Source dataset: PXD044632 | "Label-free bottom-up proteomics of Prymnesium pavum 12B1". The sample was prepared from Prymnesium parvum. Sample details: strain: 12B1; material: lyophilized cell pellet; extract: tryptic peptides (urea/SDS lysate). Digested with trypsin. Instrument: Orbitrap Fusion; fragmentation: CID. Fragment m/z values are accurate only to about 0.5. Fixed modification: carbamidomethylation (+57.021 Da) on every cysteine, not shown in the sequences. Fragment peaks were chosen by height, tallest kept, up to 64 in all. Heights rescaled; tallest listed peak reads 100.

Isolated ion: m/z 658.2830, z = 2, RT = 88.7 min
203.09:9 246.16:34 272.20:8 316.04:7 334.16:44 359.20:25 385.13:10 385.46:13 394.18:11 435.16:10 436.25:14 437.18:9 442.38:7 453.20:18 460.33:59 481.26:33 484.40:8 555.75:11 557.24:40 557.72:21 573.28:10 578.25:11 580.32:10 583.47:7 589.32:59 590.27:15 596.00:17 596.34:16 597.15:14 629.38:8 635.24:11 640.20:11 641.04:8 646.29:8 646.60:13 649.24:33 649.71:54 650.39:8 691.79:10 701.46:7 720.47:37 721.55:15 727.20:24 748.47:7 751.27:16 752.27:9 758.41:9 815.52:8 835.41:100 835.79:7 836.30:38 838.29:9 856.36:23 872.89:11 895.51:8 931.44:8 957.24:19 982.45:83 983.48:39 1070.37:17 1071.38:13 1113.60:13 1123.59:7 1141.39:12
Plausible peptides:
* SDMFDMETIAR - 99%
PTMs: none | Molecular formula: C54H86N14O20S2 | Calculated monoisotopic mass: 1314.5584 Da | Explained intensity: 67% | Backbone bonds with an ion: 9 of 10 | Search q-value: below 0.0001
Identified fragments: 246.16 -> y2, 359.20 -> y3, 460.33 -> y4, 589.32 -> y5, 720.47 -> y6, 835.41 -> y7, 982.45 -> y8, 1113.60 -> y9, 557.24 -> y9++, 203.09 -> b2, 334.16 -> b3, 481.26 -> b4, 596.34 -> b5, 727.20 -> b6, 856.36 -> b7, 957.24 -> b8, 1070.37 -> b9, 1141.39 -> b10, 442.38 -> y4-H2O, 316.04 -> b3-H2O, 578.25 -> b5-H2O, 838.29 -> b7-H2O, 1123.59 -> b10-H2O, 453.20 -> a4, 649.71 -> parent-H2O++, 590.27 -> y5 iso1, 721.55 -> y6 iso1, 983.48 -> y8 iso1, 1071.38 -> b9 iso1